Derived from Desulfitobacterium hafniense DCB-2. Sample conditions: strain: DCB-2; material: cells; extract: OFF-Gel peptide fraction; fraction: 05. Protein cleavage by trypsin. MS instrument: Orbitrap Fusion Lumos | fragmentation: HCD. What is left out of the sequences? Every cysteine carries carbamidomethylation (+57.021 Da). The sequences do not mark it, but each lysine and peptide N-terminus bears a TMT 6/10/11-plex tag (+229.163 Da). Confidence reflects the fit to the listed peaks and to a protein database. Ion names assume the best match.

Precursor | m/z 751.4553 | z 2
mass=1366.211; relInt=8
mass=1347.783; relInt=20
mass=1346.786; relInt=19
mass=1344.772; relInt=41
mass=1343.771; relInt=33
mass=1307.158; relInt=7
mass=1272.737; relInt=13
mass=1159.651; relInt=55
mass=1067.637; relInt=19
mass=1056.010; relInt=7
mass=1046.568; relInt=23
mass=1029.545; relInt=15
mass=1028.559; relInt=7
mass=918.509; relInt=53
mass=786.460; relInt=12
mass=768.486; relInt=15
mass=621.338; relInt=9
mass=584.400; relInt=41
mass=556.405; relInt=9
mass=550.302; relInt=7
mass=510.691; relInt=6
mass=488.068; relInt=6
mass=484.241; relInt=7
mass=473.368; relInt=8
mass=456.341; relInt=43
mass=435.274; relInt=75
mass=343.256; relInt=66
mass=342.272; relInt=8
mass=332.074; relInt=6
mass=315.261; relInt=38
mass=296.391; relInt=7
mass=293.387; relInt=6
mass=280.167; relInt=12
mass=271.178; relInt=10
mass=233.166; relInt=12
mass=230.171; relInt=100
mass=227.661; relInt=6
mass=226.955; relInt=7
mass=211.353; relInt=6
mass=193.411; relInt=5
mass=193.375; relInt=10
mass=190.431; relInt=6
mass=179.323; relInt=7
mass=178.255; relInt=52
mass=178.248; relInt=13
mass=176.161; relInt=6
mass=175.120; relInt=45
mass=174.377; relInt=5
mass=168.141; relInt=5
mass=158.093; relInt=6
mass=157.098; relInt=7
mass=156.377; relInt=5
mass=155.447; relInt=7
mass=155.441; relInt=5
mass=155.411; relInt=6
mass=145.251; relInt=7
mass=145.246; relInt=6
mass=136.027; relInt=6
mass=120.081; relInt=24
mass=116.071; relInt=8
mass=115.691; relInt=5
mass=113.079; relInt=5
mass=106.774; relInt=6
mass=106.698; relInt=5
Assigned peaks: 175.120 y1 +R, 435.274 y3 +FL, 550.302 y4 +D, 621.338 y5 +A, 918.509 y8 +PSL, 1046.568 y9 +Q, 1159.651 y10 +I, 343.256 b1 +I, 456.341 b2 +I, 584.400 b3 +Q, 768.486 b5 +PS, 1067.637 b8 +LAD, 158.093 y1-NH3, 271.178 y2-NH3, 1028.559 y9-H2O, 1029.545 y9-NH3, 315.261 a1, 556.405 a3, 484.241 int PSLAD, 120.081 Imm-F, 230.171 cleaved tag
Best match: IIQPSLADFLR
Posterior probability: 99%
Formula: C67[13C]4H117N16[15N]O18
Explained intensity: 61%
Neutral mass: 1500.896 Da